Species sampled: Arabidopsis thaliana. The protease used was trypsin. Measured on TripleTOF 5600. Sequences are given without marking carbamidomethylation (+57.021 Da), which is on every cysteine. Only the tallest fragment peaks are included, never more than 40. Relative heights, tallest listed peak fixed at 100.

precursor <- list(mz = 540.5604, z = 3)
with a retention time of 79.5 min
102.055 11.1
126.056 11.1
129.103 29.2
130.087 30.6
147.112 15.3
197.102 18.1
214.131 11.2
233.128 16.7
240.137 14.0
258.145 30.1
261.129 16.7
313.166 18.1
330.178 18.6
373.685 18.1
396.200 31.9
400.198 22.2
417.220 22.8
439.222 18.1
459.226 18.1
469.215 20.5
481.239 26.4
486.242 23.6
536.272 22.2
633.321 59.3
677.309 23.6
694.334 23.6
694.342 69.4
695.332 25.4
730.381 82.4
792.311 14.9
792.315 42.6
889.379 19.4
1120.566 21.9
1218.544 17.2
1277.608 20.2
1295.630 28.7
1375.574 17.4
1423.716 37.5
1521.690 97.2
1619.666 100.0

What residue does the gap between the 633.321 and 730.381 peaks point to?
Gap 97.060: proline (P), residue mass 97.053.

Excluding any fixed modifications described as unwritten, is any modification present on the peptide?
Yes; phosphorylation on S5 and phosphorylation on S7.

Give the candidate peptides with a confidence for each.
GRGES(+79.97)RS(+79.97)PPPYEK
Match probability: 0.99

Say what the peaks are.
102.055 → imm(E)
129.103 → y1-H2O
130.087 → y1-NH3
147.112 → y1
197.102 → b2-NH3
214.131 → b2
258.145 → y2-H2O
313.166 → b6-H3PO4^2
400.198 → b4
439.222 → y3
469.215 → b5-H3PO4
536.272 → y4
633.321 → y5
730.381 → y6
792.315 → b7-H3PO4
889.379 → b8-H3PO4
1375.574 → b12-H3PO4
1619.666 → parent

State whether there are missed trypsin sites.
2 missed: after R2 and R6.